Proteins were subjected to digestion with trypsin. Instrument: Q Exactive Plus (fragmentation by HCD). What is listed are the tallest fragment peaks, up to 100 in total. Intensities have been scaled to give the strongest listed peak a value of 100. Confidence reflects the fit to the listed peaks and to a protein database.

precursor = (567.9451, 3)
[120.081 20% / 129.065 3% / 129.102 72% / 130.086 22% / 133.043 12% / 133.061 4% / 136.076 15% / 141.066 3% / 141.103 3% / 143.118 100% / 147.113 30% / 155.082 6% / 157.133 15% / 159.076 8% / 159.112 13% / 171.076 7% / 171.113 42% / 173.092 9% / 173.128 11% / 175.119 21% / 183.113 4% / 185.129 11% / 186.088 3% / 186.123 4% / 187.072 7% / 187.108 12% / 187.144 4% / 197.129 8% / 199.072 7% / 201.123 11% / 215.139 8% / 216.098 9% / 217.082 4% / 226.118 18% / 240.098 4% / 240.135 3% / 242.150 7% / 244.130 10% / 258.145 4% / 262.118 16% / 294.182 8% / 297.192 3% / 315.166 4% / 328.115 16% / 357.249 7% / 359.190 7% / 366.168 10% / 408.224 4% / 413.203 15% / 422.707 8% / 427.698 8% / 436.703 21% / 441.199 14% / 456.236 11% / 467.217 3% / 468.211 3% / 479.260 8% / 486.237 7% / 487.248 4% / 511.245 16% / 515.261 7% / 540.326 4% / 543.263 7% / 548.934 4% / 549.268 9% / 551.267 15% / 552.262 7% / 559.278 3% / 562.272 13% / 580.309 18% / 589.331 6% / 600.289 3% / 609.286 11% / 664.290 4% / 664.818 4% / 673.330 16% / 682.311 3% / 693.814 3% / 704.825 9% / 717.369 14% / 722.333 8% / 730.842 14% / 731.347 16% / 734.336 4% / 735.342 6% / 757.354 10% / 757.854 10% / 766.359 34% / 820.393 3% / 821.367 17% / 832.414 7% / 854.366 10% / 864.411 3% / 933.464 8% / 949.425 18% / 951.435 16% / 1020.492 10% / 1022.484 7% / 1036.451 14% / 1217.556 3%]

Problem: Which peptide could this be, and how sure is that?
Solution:
  GLADKDEQQHTANFK (almost certain, 99%)

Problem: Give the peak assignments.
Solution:
ion	m/z
Imm-F	120.081
y1-H2O	129.102
y1-NH3	130.086
a2	143.118
y1	147.113
b2	171.113
y4++	240.135
b3	242.150
y2	294.182
int. ADK	315.166
y6++	359.190
y3	408.224
y4	479.260
y8++	487.248
y13+++	511.245
y14+++	548.934
precursor-NH3+++	562.272
y5	580.309
y10++	609.286
y11-NH3++	664.818
y11++	673.330
b13++	704.825
y6	717.369
y12-NH3++	722.333
y12++	730.842
y12++ M+1	731.347
y13-H2O++	757.354
y13-NH3++	757.854
y13++	766.359
y10	1217.556